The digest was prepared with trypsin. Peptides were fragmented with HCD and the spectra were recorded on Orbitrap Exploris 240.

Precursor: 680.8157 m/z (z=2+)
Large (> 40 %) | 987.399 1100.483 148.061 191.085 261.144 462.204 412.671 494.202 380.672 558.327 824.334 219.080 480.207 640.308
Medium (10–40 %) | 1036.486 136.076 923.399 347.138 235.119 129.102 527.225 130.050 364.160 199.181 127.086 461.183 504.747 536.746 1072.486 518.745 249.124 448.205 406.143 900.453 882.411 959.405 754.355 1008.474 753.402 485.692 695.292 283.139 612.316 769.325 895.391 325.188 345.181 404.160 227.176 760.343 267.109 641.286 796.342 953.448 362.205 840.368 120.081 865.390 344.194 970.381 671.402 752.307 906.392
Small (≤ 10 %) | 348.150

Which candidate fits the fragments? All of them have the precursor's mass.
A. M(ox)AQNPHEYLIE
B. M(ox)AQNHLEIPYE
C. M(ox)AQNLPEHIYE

Answer: A
Matching the b and y ions to the spectrum gives 13 for A, 7 for B and 5 for C.

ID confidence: 0.99
Fragment matches: y1-18 = 130.050; imm Y = 136.076; y1 = 148.061; a2 = 191.085; LI-28 internal = 199.181; b2 = 219.080; LI internal = 227.176; PH internal = 235.119; y2 = 261.144; HE internal = 267.109; b3-64 = 283.139; b3 = 347.138; b6^2+ = 348.150; PHE internal = 364.160; b7-17^2+ = 404.160; b7^2+ = 412.671; b4 = 461.183; b8-17^2+ = 485.692; b8^2+ = 494.202; PHEY internal = 527.225; PHEYL internal = 640.308; b6 = 695.292; a7 = 796.342; b7 = 824.334; y7 = 900.453; b8-64 = 923.399; a8 = 959.405; b8-17 = 970.381; b8 = 987.399; b9-64 = 1036.486; a9 = 1072.486; b9 = 1100.483